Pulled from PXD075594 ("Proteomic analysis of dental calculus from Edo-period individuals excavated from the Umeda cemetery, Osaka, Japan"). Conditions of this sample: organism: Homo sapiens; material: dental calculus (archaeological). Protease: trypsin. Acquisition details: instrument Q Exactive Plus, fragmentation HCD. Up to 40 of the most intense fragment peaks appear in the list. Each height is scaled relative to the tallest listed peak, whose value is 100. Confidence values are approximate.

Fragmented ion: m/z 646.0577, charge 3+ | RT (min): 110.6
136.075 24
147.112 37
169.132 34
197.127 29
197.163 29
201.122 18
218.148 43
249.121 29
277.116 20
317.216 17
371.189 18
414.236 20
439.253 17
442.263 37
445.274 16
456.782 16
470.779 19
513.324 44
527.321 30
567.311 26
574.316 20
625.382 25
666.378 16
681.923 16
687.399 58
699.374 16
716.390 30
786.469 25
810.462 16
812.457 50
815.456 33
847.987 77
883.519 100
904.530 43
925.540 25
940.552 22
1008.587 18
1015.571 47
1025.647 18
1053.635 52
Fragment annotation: y1 +K (147.112), y2 +A (218.148), y3 +V (317.216), y4 +Q (445.274), y5 +E (574.316), y6 +L (687.399), y7 +V (786.469), y8 +P (883.519), y8²⁺ (442.263), y15²⁺ (847.987), y16²⁺ +I (904.530), b7²⁺ (414.236), b8 +L (940.552), b8²⁺ (470.779), b9 +L (1053.635), b9²⁺ (527.321), b11²⁺ +PV (625.382), b12²⁺ +L (681.923), y2-NH3 (201.122), a9 (1025.647), internal PV-CO (169.132), internal PV (197.127), internal LEQ (371.189), internal DLLP (439.253), internal PVLEQ (567.311), internal PVLEQV (666.378)
First choice: KISNIRDLLPVLEQVAK 99%
Intensity explained: 68%
Backbone bonds with an ion: 12 of 16
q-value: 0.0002
Neutral mass: 1935.151 Da
Stretches of unproven order: S3-D7